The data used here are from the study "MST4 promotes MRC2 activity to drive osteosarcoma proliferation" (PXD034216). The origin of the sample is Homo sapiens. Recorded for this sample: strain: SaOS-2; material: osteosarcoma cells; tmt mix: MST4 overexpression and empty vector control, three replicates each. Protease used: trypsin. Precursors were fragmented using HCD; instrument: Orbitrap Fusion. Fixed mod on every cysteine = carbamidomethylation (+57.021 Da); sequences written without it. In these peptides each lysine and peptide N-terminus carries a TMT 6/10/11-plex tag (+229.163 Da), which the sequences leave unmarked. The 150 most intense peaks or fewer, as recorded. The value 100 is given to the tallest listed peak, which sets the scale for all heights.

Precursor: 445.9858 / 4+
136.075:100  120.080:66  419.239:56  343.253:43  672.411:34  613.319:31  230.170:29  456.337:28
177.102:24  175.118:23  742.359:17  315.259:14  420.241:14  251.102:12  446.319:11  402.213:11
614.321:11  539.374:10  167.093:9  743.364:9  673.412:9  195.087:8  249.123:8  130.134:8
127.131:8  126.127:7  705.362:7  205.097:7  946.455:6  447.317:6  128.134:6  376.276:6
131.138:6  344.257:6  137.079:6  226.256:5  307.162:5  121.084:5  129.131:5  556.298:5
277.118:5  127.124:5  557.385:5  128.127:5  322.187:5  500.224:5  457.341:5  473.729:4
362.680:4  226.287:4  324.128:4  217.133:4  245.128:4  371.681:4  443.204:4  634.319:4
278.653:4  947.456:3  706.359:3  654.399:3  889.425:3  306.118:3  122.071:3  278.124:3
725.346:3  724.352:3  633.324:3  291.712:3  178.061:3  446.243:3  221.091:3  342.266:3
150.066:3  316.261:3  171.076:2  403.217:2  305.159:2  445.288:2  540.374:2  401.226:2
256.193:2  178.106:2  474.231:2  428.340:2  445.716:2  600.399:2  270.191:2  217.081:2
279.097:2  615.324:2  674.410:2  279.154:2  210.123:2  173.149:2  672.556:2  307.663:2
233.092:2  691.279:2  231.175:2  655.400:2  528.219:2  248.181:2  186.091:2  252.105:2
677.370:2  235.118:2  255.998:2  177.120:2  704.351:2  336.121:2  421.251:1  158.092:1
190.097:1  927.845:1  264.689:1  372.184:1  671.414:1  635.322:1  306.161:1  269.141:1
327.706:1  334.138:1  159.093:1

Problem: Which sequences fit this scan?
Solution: ILTDYGFEGHPFR (prob. 99%)

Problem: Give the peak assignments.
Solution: 136.075 (imm(Y)), 120.080 (imm(F)), 419.239 (y3), 343.253 (b1), 672.411 (b4), 613.319 (y5), 230.170 (intact tag), 456.337 (b2), 177.102 (int. GF-CO), 175.118 (y1), 742.359 (y6), 315.259 (a1), 420.241 (y3 isotope), 251.102 (int. DY-CO), 402.213 (y3-NH3), 614.321 (y5 isotope), 539.374 (b3-H2O), 167.093 (int. GH-CO), 743.364 (y6 isotope), 673.412 (b4 isotope), 195.087 (int. GH), 249.123 (int. FE-CO), 130.134 (reporter ion), 127.131 (reporter ion), 126.127 (reporter ion), 205.097 (int. GF), 946.455 (y8), 128.134 (reporter ion), 131.138 (reporter ion), 344.257 (b1 isotope), 137.079 (imm(Y) isotope), 307.162 (y5²⁺), 121.084 (imm(F) isotope), 129.131 (reporter ion), 556.298 (y4), 277.118 (int. FE), 127.124 (reporter ion), 557.385 (b3), 128.127 (reporter ion), 322.187 (y2), 457.341 (b2 isotope), 473.729 (y8²⁺), 362.680 (y6-H2O²⁺), 324.128 (int. EGH), 217.133 (int. PF-CO), 245.128 (int. PF), 371.681 (y6²⁺), 278.653 (y4²⁺), 947.456 (y8 isotope), 654.399 (b4-H2O), 889.425 (y7), 306.118 (int. EGH-H2O), 724.352 (y6-H2O), 221.091 (int. YG), 316.261 (a1 isotope), 403.217 (y3-NH3 isotope), 305.159 (y2-NH3), 540.374 (b3-H2O isotope), 401.226 (y3-H2O), 178.106 (int. GF-CO isotope), 474.231 (y8²⁺ isotope), 428.340 (a2), 217.081 (int. TD), 279.097 (int. DY), 615.324 (y5 2nd isotope), 674.410 (b4 2nd isotope), 279.154 (y4²⁺ isotope), 210.123 (y3²⁺), 307.663 (y5²⁺ isotope), 231.175 (intact tag isotope), 655.400 (b4-H2O isotope), 252.105 (int. DY-CO isotope), 235.118 (int. HP), 336.121 (int. DYG), 158.092 (y1-NH3), 372.184 (y6²⁺ isotope), 334.138 (int. GFE)

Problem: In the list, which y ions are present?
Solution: y1, y2, y3, y4, y5, y6, y7 and y8.

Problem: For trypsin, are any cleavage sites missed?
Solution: There are none.